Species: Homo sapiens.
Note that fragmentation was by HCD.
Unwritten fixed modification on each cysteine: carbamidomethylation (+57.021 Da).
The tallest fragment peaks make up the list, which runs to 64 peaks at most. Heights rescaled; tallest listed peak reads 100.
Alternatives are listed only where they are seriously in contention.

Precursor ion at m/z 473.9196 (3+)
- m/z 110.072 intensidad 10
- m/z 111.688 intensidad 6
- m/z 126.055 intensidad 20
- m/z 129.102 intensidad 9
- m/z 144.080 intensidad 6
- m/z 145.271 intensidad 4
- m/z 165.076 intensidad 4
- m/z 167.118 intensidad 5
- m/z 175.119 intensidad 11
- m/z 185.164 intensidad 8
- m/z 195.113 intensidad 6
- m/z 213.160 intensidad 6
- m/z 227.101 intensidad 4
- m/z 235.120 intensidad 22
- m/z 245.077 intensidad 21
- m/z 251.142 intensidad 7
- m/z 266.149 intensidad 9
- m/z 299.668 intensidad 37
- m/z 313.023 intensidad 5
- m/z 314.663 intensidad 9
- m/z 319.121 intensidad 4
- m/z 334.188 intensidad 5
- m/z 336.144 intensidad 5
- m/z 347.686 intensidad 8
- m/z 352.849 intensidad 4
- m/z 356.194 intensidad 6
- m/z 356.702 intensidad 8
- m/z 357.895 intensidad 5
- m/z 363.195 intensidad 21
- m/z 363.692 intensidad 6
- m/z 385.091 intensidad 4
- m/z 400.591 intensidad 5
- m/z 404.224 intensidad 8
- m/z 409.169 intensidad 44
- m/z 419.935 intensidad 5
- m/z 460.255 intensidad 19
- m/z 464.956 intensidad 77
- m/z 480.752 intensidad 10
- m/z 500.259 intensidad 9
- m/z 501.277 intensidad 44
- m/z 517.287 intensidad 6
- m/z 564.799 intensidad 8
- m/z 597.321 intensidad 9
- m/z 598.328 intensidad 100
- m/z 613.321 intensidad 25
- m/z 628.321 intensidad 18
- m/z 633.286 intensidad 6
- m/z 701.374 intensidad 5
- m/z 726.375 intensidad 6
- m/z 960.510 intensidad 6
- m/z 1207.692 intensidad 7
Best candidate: PPPPAPHQPPAASR
Probability: 99%
Mods: none
Calculated mass: 1418.7419 Da
Explained intensity: 52%
Bond coverage: 8 of 13
Protein: Tumor necrosis factor ligand superfamily member 11 (TNFSF11, O14788)
Location: 33-46
Species: Homo sapiens
Annotation:
- m/z 110.072 intensidad 10 = H immonium
- m/z 111.688 intensidad 6 = none
- m/z 126.055 intensidad 20 = none
- m/z 129.102 intensidad 9 = none
- m/z 144.080 intensidad 6 = none
- m/z 145.271 intensidad 4 = none
- m/z 165.076 intensidad 4 = none
- m/z 167.118 intensidad 5 = a(2)
- m/z 175.119 intensidad 11 = y(1)
- m/z 185.164 intensidad 8 = none
- m/z 195.113 intensidad 6 = b(2)
- m/z 213.160 intensidad 6 = none
- m/z 227.101 intensidad 4 = none
- m/z 235.120 intensidad 22 = int PH
- m/z 245.077 intensidad 21 = none
- m/z 251.142 intensidad 7 = y(5)++
- m/z 266.149 intensidad 9 = int PPA
- m/z 299.668 intensidad 37 = y(6)++
- m/z 313.023 intensidad 5 = none
- m/z 314.663 intensidad 9 = none
- m/z 319.121 intensidad 4 = none
- m/z 334.188 intensidad 5 = none
- m/z 336.144 intensidad 5 = none
- m/z 347.686 intensidad 8 = b(7)++
- m/z 352.849 intensidad 4 = none
- m/z 356.194 intensidad 6 = none
- m/z 356.702 intensidad 8 = none
- m/z 357.895 intensidad 5 = none
- m/z 363.195 intensidad 21 = none
- m/z 363.692 intensidad 6 = y(7)++
- m/z 385.091 intensidad 4 = none
- m/z 400.591 intensidad 5 = none
- m/z 404.224 intensidad 8 = y(4)
- m/z 409.169 intensidad 44 = none
- m/z 419.935 intensidad 5 = none
- m/z 460.255 intensidad 19 = b(5)
- m/z 464.956 intensidad 77 = none
- m/z 480.752 intensidad 10 = y(9)++
- m/z 500.259 intensidad 9 = b(10)-NH3++
- m/z 501.277 intensidad 44 = y(5)
- m/z 517.287 intensidad 6 = none
- m/z 564.799 intensidad 8 = y(11)++
- m/z 597.321 intensidad 9 = none
- m/z 598.328 intensidad 100 = y(6)
- m/z 613.321 intensidad 25 = y(12)++
- m/z 628.321 intensidad 18 = int PPAPHQ
- m/z 633.286 intensidad 6 = none
- m/z 701.374 intensidad 5 = none
- m/z 726.375 intensidad 6 = none
- m/z 960.510 intensidad 6 = y(9)
- m/z 1207.692 intensidad 7 = none